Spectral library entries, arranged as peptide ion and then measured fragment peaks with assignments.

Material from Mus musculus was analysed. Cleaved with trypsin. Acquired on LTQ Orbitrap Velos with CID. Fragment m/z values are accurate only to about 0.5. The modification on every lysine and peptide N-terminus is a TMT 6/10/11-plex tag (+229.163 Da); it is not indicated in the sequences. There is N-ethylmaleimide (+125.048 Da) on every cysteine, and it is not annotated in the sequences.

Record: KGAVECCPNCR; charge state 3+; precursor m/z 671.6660
344.32|12%
358.33|17% (b3^2)
393.81|8%
407.97|14% (b4^2)
458.34|8%
472.50|27% (b5^2)
572.68|7%
586.50|14% (b6^2)
614.27|13% (y4)
615.43|7%
618.95|38%
621.09|8%
639.19|6%
639.88|100%
640.83|10%
643.47|10%
657.69|7%
662.75|9%
666.03|12% (precursor-H2O^3)
686.54|17%
700.27|9% (b7^2)
700.96|22%
806.14|24% (b9^2)
806.96|12%
813.26|14%
837.50|7%
842.30|6% (y5)
843.34|9%
844.11|9%
892.69|15%
920.52|13%
927.78|9%
928.68|75%
929.64|87%
930.54|46%
1064.43|7%
1070.26|11% (y6)
1071.39|8% (y6 isotope)
1199.39|6% (y7)
1200.41|6%
Confidence: 0.99

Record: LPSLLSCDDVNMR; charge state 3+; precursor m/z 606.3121
230.16|21%
376.26|32%
377.30|36% (b5^2)
411.87|12% (b6-H2O^2)
420.27|37% (y3)
420.96|36% (b6^2)
449.24|15%
451.20|11%
459.24|12%
489.34|34% (y7^2)
519.33|11% (y4)
525.73|20%
526.48|10%
527.37|11% (b3)
532.84|70% (y8^2)
562.41|14%
578.37|40%
580.28|14% (y9-H2O^2)
588.35|23%
589.38|31% (y9^2)
592.37|10% (b8^2)
594.51|25%
597.46|14%
600.27|20%
634.33|19% (y5)
640.43|94% (b4)
641.46|15% (b4 isotope)
695.56|11%
699.53|44% (b10^2)
701.87|16%
720.03|13%
749.34|48% (y6)
753.55|100% (b5)
754.53|19% (b5 isotope)
756.52|10% (b11^2)
821.84|20% (b12^2)
822.56|22%
840.47|22% (b6)
977.34|29% (y7)
1064.35|38% (y8)
Confidence: 0.99

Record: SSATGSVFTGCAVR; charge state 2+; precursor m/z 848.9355
475.26|13% (b3)
576.43|15% (b4)
636.38|100%
637.41|11%
692.80|29%
720.42|20% (b6)
731.39|12% (y6)
769.40|30%
777.53|14%
801.43|15% (b7-H2O)
816.33|18%
816.94|85%
818.03|19%
819.44|42% (b7)
827.12|54%
828.18|21%
830.72|13%
832.58|11%
834.02|32%
839.91|49% (precursor-H2O^2)
840.85|15%
878.35|18% (y7)
966.47|19% (b8)
1064.49|14% (y9)
1067.48|14% (b9)
1121.48|31% (y10)
1161.47|38%
1162.52|12%
1222.52|28% (y11)
1274.59|23%
1293.53|14% (y12)
1380.57|28% (y13)
1423.62|13% (b12)
1467.63|21%
1522.69|14% (b13)
1538.63|13%
1539.68|27%
1540.60|22%
1541.60|28%
1542.70|21%
Confidence: 0.99